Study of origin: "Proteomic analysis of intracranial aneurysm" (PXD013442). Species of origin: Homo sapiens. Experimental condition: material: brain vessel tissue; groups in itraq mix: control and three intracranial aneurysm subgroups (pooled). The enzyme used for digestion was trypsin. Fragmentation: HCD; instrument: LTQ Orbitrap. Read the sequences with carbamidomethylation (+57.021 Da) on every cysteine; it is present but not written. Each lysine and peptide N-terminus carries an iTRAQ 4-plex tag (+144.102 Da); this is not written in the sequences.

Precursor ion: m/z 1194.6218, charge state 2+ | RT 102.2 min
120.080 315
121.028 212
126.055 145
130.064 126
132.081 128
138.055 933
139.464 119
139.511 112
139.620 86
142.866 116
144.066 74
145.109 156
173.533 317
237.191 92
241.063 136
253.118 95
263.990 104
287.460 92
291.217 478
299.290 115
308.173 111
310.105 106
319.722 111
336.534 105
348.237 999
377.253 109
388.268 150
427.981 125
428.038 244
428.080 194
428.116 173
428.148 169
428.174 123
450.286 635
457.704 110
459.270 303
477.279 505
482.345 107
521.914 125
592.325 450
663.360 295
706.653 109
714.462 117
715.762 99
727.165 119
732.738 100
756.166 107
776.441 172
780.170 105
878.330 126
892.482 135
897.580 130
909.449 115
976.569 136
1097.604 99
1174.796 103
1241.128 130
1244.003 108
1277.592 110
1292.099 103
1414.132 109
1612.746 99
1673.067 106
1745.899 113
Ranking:
- YGINTTDIFQTVDLWEGK 90%
Modifications: only the fixed ones | Chemical formula: C104[13C]6H166N24[15N]2O33 | Matched intensity: 38% | Cleavages seen: 8 of 17 | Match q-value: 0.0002 | Observed mass: 2387.229 Da | Order taken from the database: G2-N4, T5-D7, I8-D13
Annotation:
Imm-F	120.080
cleaved tag	145.109
y1	291.217
b1	308.173
y2	348.237
a3	450.286
y3-H2O	459.270
y3	477.279
b4	592.325
y4	663.360
y5	776.441
b7	909.449